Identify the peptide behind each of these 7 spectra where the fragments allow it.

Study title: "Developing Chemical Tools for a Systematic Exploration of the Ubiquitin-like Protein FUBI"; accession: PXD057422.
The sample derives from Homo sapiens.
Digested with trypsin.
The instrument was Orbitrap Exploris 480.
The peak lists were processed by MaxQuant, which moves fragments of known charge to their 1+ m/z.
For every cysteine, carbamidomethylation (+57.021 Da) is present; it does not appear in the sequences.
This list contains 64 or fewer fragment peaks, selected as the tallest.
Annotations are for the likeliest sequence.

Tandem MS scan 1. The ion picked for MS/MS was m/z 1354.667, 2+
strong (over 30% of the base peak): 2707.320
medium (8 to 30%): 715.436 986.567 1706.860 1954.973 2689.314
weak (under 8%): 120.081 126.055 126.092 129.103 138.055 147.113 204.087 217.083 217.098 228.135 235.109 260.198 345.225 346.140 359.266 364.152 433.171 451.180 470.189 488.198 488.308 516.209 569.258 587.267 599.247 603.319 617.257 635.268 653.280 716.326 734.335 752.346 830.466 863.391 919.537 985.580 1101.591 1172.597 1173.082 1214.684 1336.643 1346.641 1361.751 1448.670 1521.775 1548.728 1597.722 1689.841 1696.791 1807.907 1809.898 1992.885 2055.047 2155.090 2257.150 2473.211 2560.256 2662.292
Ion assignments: -
ID: none found

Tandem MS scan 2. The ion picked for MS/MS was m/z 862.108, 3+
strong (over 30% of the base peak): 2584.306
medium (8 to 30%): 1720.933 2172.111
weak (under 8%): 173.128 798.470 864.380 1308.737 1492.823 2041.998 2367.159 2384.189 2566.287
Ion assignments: a2 at 173.128; y7 at 864.380; b13 at 1492.823; b15 at 1720.933; y17-NH3 at 2041.998; y18 at 2172.111; y20-NH3 at 2367.159; y20 at 2384.189; precursor at 2584.306
ID: SLPDLGLRQENIRIN[Deamidated]GCAIQCR
Match confidence: 0.60

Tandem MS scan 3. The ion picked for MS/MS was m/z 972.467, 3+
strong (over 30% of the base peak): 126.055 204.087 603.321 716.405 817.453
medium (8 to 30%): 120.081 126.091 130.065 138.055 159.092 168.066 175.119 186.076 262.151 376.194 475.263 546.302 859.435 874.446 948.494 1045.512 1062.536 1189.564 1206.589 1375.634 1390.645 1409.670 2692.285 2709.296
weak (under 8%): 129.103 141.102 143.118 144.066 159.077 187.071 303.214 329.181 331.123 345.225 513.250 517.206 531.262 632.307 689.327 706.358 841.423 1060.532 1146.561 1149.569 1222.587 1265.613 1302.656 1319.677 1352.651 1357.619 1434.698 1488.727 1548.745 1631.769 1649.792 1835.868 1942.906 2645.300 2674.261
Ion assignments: Imm-W at 159.092; y1 at 175.119; y3 at 345.225; y12++ at 689.327; y7 at 859.435; b19 at 1942.906
ID: DPPPATSRKAAAWTSSSACLCAPWGLR via the M+1 peak
Match confidence: 0.40
Alternatives: TAGGGPDSELQPQDKVSEHM[Oxidation]LRLYDR (0.15)

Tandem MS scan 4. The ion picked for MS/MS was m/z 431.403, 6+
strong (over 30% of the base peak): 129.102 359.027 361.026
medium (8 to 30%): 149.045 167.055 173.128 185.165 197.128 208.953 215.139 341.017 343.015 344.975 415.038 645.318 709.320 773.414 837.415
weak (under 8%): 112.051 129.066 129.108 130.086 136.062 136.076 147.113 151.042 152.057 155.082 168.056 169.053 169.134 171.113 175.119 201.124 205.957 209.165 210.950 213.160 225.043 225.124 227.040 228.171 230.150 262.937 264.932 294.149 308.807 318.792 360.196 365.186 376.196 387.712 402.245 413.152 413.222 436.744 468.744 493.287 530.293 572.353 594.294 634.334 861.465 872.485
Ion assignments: y1-H2O at 129.102; y1-NH3 at 130.086; y1 at 147.113; y2-CH4SO at 230.150; y2 at 294.149; y3 at 365.186; y8-CH4SO++ at 436.744; y8++ at 468.744; y5-CH4SO at 530.293; y5 at 594.294; y6-CH4SO at 645.318; y6 at 709.320; y7-CH4SO at 773.414; y7 at 837.415; y8-CH4SO at 872.485
ID: QVFFELNGQLRSILVKDTQAM[Oxidation]K via the M+2 peak
Match confidence: 0.65
Alternatives: QVFFELN[Deamidated]GQLRSILVKDTQAM[Oxidation]K via the M+1 peak (0.20)

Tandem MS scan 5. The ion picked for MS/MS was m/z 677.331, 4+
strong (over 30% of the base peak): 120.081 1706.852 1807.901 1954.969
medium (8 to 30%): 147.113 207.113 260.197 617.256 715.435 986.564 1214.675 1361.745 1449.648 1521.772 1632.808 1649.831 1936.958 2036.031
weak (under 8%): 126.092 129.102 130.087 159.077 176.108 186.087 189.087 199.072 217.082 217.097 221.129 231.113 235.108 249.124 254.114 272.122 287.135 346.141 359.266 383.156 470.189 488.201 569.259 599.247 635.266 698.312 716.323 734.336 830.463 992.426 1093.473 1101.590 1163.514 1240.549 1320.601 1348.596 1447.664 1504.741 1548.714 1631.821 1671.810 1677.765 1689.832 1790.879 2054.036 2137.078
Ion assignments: Imm-F at 120.081; y1-H2O at 129.102; y1-NH3 at 130.087; y1 at 147.113; internal-TG at 159.077; internal-GQ at 186.087; internal-ST at 189.087; internal-SE-H2O at 199.072; a2 at 207.113; internal-SE at 217.082; b2-H2O at 217.097; internal-FT-CO at 221.129; internal-FT-H2O at 231.113; b2 at 235.108; internal-FT at 249.124; y2 at 260.197; internal-TGQ at 287.135; b3-H2O at 346.141; y3 at 359.266; b6-H2O at 635.266; b7-H2O at 734.336; y7 at 830.463; y8 at 986.564; y9 at 1101.590; y10 at 1214.675; y11 at 1361.745; y12-NH3 at 1504.741; y12 at 1521.772; y13-H2O at 1631.821; y13-NH3 at 1632.808; y13 at 1649.831; y14-NH3 at 1689.832; y14 at 1706.852; y15-NH3 at 1790.879; y15 at 1807.901; y16-H2O at 1936.958; y16 at 1954.969; y17-H2O at 2036.031; y17 at 2054.036; y18-H2O at 2137.078
ID: FSESTTVFTGQCFIDRNGK[Carbamyl]EVLK
Match confidence: 0.80

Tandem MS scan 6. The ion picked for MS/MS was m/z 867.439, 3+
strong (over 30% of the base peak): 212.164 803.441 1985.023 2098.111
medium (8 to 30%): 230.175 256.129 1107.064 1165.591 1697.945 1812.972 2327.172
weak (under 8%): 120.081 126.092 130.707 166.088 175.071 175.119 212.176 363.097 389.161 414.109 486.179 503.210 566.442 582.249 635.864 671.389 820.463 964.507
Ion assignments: -
ID: unassigned

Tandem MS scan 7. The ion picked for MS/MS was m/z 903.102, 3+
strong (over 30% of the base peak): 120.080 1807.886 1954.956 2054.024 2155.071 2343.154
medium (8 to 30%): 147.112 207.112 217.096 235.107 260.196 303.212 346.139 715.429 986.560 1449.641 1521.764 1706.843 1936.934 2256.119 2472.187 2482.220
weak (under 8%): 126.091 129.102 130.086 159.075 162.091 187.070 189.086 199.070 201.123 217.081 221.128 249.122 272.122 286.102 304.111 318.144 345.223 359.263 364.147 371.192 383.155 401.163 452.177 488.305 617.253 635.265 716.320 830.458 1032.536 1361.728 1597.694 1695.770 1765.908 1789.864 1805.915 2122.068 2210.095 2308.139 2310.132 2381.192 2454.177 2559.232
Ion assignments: -
ID: no reliable match